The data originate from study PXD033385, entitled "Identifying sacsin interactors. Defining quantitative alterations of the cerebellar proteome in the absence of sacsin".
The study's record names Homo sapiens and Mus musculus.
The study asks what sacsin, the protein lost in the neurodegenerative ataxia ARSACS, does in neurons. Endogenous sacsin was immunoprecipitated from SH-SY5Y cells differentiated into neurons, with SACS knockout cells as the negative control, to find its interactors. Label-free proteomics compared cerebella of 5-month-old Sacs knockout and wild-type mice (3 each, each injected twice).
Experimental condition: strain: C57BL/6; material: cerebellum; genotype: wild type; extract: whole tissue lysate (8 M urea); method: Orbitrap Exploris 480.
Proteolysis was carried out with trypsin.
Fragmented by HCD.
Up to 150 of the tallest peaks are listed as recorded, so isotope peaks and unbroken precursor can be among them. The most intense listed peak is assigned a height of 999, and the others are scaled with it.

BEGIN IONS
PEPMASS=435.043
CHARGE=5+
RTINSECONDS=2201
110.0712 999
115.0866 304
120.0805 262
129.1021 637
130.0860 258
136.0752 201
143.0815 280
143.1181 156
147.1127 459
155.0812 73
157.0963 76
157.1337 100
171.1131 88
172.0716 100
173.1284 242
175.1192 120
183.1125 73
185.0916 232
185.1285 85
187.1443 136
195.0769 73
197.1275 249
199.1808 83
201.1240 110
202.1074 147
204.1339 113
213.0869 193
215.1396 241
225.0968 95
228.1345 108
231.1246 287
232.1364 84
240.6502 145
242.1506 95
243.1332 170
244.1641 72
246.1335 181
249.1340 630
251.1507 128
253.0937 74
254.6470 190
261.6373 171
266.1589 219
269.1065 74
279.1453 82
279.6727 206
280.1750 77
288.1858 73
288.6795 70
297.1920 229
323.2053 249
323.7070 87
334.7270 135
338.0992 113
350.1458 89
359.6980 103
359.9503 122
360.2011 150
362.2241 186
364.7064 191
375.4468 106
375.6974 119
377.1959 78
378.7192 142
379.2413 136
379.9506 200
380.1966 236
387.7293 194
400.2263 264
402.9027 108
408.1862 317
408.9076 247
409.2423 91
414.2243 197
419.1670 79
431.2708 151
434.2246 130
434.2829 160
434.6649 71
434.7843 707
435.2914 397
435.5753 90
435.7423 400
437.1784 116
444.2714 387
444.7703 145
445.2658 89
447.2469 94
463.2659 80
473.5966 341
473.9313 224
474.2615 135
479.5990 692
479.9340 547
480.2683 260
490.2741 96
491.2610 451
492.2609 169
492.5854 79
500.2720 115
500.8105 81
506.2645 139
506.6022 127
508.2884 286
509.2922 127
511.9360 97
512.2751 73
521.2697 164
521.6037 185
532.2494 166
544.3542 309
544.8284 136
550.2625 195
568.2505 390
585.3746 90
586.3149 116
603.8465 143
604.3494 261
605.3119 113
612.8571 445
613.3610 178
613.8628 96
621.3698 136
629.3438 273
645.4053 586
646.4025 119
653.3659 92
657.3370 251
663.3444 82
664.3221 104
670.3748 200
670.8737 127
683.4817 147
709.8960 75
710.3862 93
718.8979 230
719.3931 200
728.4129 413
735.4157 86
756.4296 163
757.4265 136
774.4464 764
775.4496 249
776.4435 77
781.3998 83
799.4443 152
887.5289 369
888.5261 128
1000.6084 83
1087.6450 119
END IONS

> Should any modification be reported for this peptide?
No modification to report.

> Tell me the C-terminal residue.
Lysine (K).

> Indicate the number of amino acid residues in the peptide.
Its length is 18 residues.

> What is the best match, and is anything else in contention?
KHLEINPDHSIIETLRQK
How sure: very high, 99%

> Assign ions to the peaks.
110.0712 H immonium, 774.4464 y6, 479.5990 y12^3, 129.1021 y1-H2O, 249.1340 b2-NH3, 645.4053 y5, 479.9340 y12^3 13C, 147.1127 y1, 491.2610 b4-NH3, 612.8571 y10^2, 444.2714 y7^2, 887.5289 y7, 544.3542 y4, 508.2884 b4, 604.3494 b5-NH3, 480.2683 y12^3 13C2, 130.0860 y1-NH3, 323.2053 y5^2, 197.1275 internal TL-H2O, 775.4496 y6 13C, 408.9076 y10^3, 173.1284 internal SI-CO, 215.1396 internal TL, 185.0916 internal PD-CO, 718.8979 y12^2, 266.1589 b2, 670.3748 y11^2, 719.3931 y12^2 13C, 550.2625 internal PDHSI, 387.7293 y6^2, 213.0869 internal PD, 254.6470 b4^2, 362.2241 b3-NH3, 246.1335 b4-NH3^2, 613.3610 y10^2 13C, 243.1332 internal LE, 492.2609 b4-NH3 13C, 756.4296 y6-H2O, 431.2708 y3, 444.7703 y7^2 13C, 603.8465 y10-H2O^2, 378.7192 y6-H2O^2, 757.4265 y6-H2O 13C, 621.3698 b5, 379.2413 b3, 187.1443 internal TL-CO, 251.1507 internal HL, 888.5261 y7 13C, 670.8737 y11^2 13C, 509.2922 b4 13C, 1087.6450 y9, 437.1784 internal PDHS, 201.1240 internal SI, 228.1345 internal IN, 359.6980 b6-NH3^2, 613.8628 y10^2 13C2, 490.2741 b4-H2O, 225.0968 internal HS, 447.2469 y11^3, 710.3862 y12-NH3^2, 409.2423 y10^3 13C, 350.1458 internal PDH, 323.7070 y5^2 13C, 735.4157 b6, 1000.6084 y8, 663.3444 internal PDHSII, 500.8105 y8^2, 709.8960 y12-H2O^2, 253.0937 internal DH, 183.1125 internal SI-H2O

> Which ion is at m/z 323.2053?
m/z 323.2053 represents y5^2, namely the last 5 residues (TLRQK), charge 2+.

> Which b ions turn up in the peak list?
b2, b3, b4, b5 and b6.

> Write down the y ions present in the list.
y1, y3, y4, y5, y6, y7, y8, y9, y10, y11 and y12.

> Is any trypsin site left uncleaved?
Count: 2. Location: after K1 and R16.